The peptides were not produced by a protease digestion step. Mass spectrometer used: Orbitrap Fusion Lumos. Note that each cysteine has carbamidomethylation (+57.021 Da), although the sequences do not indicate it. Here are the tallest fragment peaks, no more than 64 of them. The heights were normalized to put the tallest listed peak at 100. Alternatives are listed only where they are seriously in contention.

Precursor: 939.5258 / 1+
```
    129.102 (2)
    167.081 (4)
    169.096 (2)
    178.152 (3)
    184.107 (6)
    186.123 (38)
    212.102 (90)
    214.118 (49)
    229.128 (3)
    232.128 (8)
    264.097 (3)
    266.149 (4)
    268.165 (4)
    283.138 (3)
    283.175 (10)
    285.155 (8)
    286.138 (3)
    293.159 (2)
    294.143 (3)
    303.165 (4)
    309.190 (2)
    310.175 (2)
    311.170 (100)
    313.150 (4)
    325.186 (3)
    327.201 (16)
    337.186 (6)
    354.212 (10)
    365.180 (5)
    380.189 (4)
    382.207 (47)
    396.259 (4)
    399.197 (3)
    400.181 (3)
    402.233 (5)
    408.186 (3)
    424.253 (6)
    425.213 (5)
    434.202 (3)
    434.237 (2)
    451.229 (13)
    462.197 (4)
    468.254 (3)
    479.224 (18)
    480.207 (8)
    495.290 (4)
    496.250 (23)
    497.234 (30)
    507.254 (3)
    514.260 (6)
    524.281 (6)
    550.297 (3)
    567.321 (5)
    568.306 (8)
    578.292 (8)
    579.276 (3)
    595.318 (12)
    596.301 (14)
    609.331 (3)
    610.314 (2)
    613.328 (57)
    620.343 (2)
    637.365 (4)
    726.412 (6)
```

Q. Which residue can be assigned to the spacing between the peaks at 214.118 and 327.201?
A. Peak-to-peak difference 113.083; matches leucine or isoleucine (L/I), residue mass 113.084.

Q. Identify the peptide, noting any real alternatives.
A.
1. NVIPNVANV, 0.99

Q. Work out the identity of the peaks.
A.
* 311.170 = internal-PNV
* 613.328 = y6+
* 214.118 = b2+
* 382.207 = internal-PNVA
* 186.123 = a2+
* 496.250 = internal-PNVAN
* 327.201 = b3+
* 596.301 = y6-NH3+
* 285.155 = y3-H2O+
* 232.128 = y2+
* 424.253 = b4+
* 726.412 = y7+
* 402.233 = y4+
* 303.165 = y3+
* 396.259 = a4+
* 637.365 = b6+
* 325.186 = internal-IPN
* 399.197 = internal-NVAN
* 620.343 = b6-NH3+